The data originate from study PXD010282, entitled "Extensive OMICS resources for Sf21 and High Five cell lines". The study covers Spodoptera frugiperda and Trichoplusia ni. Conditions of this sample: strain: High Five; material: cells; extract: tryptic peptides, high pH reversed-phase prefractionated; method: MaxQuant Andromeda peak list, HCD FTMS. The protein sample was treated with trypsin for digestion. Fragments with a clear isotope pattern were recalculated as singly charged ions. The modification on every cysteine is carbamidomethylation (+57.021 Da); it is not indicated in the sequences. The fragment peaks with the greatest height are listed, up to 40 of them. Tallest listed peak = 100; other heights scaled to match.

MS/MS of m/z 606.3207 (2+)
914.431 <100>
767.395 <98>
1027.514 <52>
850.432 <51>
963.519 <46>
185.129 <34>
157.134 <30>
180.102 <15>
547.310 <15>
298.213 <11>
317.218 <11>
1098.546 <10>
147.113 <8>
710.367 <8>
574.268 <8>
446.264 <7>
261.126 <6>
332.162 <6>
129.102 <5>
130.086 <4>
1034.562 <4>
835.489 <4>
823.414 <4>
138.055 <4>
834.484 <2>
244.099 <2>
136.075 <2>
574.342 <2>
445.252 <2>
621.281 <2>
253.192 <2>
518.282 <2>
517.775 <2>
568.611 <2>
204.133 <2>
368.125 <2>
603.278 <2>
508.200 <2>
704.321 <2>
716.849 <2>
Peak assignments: y1 (147.113) | y3 (317.218) | y4 (446.264) | y5 (547.310) | y6 (710.367) | y7 (767.395) | y8 (914.431) | y9 (1027.514) | y10 (1098.546) | b2 (185.129) | b3 (298.213) | b4 (445.252) | y1-H2O (129.102) | y1-NH3 (130.086) | y8-CH4SO (850.432) | y9-CH4SO (963.519) | a2 (157.134) | int IM(+15.99) (261.126) | int AIM(+15.99) (332.162) | int M(+15.99)GY (368.125) | imm(Y) (136.075)
Best match: LAIM(+15.99)GYTEGIK (very strong, 99%)
Mods: oxidation on M4
Chemical formula: C54H90N12O17S
Mass error: +0.1 ppm
Cleavages seen: 9 of 10
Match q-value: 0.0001
Protein match: Tetratricopeptide repeat protein 4-like (LOC113494185, A0A7E5VIU9)
Residues: 111-121
Protein's organism: Trichoplusia ni
Measured neutral mass: 1210.627 Da
Order not shown by the fragments: G9-I10